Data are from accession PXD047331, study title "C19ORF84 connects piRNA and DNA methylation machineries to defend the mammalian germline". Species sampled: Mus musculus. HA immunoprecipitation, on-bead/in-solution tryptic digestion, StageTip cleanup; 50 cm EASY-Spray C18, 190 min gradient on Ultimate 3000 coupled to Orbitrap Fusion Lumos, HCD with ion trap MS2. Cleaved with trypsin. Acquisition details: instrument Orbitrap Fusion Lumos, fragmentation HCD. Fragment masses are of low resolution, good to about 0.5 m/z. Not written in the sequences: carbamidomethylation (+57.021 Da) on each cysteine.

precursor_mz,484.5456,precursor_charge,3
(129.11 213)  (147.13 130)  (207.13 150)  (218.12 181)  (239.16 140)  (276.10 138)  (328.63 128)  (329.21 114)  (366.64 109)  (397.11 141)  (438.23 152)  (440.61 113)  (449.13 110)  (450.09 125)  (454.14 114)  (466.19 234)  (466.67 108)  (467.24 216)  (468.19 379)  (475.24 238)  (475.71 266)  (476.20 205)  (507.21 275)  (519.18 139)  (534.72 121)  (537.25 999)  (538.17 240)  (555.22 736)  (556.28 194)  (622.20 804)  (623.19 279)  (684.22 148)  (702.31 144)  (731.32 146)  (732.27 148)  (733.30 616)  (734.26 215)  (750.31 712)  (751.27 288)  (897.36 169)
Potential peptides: {"HTGTASFQDCEAK": 0.99}
Calculated monoisotopic mass: 1450.6147 Da
Precursor error: +0.2 ppm
Cleavages seen: 9 of 12
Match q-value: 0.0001
Protein: Signal peptide, CUB and EGF-like domain-containing protein 1 (Scube1, Q6NZL8)
Position in protein: 758-770
Organism: Mus musculus
Order taken from the database: H1-T2, G3-T4, C10-E11
Labelled peaks:
147.13	y(1)
218.12	y(2)
507.21	y(4)
622.20	y(5)
750.31	y(6)
897.36	y(7)
449.13	y(7)^2
239.16	b(2)
397.11	b(4)
468.19	b(5)
555.22	b(6)
702.31	b(7)
129.11	y(1)-H2O
329.21	y(3)-H2O
732.27	y(6)-H2O
733.30	y(6)-NH3
366.64	y(6)-H2O^2
450.09	b(5)-H2O
537.25	b(6)-H2O
538.17	b(6)-H2O isotope
556.28	b(6) isotope
623.19	y(5) isotope
734.26	y(6)-NH3 isotope
751.27	y(6) isotope